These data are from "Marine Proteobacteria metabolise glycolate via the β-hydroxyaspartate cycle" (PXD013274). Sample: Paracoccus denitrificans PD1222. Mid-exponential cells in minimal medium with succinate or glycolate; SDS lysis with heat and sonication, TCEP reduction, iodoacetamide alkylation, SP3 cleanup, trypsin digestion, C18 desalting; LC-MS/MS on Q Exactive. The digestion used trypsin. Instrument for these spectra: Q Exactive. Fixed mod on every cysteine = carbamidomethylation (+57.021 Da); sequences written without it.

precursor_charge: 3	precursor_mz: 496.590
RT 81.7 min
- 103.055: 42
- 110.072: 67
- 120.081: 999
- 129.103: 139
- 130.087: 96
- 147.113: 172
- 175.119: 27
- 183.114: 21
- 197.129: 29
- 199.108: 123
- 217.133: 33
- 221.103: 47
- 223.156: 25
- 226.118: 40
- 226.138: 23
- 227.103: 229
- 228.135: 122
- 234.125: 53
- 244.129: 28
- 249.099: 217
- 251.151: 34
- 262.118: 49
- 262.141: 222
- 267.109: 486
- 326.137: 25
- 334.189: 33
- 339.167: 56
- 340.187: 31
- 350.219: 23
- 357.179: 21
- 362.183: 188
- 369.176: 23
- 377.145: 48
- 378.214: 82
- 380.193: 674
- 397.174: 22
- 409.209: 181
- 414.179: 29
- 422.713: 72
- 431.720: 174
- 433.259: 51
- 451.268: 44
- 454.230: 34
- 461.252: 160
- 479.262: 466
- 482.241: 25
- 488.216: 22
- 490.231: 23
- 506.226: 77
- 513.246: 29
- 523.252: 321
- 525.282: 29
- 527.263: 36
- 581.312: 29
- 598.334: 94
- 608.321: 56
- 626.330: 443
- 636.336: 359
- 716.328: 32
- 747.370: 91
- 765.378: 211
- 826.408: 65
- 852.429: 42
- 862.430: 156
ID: EHIVFPEINFDK (99%)
Mods: none; Molecular formula: C70H102N16O20; Calculated monoisotopic mass: 1486.7456 Da; Bonds covered: 10 of 11; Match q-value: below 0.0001; Protein match: Large ribosomal subunit protein uL5 (rplE, A1B039); Residues: 141-152
Fragment ions:
- imm. F, 120.081
- b3, 380.193
- b2, 267.109
- b4, 479.262
- b5, 626.330
- y5, 636.336
- y4, 523.252
- PE internal, 227.103
- y2, 262.141
- b2-H2O, 249.099
- y6, 765.378
- b3-H2O, 362.183
- y3, 409.209
- y7²⁺, 431.720
- y1, 147.113
- b4-H2O, 461.252
- y7, 862.430
- y1-H2O, 129.103
- PE-CO internal, 199.108
- IN internal, 228.135
- y1-NH3, 130.087
- a5, 598.334
- y6-H2O, 747.370
- y4-NH3, 506.226
- y7-H2O²⁺, 422.713
- imm. H, 110.072
- b5-H2O, 608.321
- EIN-H2O internal, 339.167
- NF-CO internal, 234.125
- NF internal, 262.118
- NFD internal, 377.145
- a4, 451.268
- b7, 852.429
- HI internal, 251.151
- PEIN internal, 454.230
- PEINFD internal, 716.328
- PEI internal, 340.187
- y2-H2O, 244.129
- HI-CO internal, 223.156
- HIV internal, 350.219
- INFD internal, 490.231
- EIN internal, 357.179